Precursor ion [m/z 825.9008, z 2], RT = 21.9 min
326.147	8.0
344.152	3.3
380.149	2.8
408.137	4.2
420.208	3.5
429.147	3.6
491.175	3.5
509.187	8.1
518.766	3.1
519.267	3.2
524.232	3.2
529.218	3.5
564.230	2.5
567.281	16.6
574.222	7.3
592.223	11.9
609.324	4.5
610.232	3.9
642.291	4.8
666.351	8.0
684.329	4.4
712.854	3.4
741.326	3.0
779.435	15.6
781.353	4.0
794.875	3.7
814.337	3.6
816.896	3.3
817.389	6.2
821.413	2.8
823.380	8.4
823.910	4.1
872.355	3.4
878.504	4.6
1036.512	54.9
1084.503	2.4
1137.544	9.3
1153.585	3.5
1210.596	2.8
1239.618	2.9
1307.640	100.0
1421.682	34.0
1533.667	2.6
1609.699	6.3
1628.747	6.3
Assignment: [Carbamidomethyl]-ATNPGDC[Carbamidomethyl]VLVFGDTK (70%); none of these (30%)
Neutral mass: 1649.787 Da
Peak identities:
326.147	8.0 b3-H2O
344.152	3.3 none
380.149	2.8 none
408.137	4.2 none
420.208	3.5 y4
429.147	3.6 none
491.175	3.5 none
509.187	8.1 none
518.766	3.1 none
519.267	3.2 none
524.232	3.2 none
529.218	3.5 none
564.230	2.5 none
567.281	16.6 y5
574.222	7.3 none
592.223	11.9 none
609.324	4.5 none
610.232	3.9 none
642.291	4.8 none
666.351	8.0 y6
684.329	4.4 none
712.854	3.4 none
741.326	3.0 none
779.435	15.6 y7
781.353	4.0 none
794.875	3.7 none
814.337	3.6 none
816.896	3.3 p-H2O++
817.389	6.2 p-NH3++
821.413	2.8 none
823.380	8.4 none
823.910	4.1 none
872.355	3.4 b8
878.504	4.6 y8
1036.512	54.9 none
1084.503	2.4 none
1137.544	9.3 none
1153.585	3.5 none
1210.596	2.8 y11
1239.618	2.9 none
1307.640	100.0 y12
1421.682	34.0 y13
1533.667	2.6 none
1609.699	6.3 none
1628.747	6.3 none

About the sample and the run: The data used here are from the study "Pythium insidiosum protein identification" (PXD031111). Sample source (organism): Pythium sp. PV So7. Sample details: strain: Pi-S; material: cell-free culture filtrate; medium: Sabouraud dextrose broth; time: 7 days; treatment: 37 °C (body temperature). Digestion was done with trypsin. Instrument used: Bruker Daltonics micrOTOF series.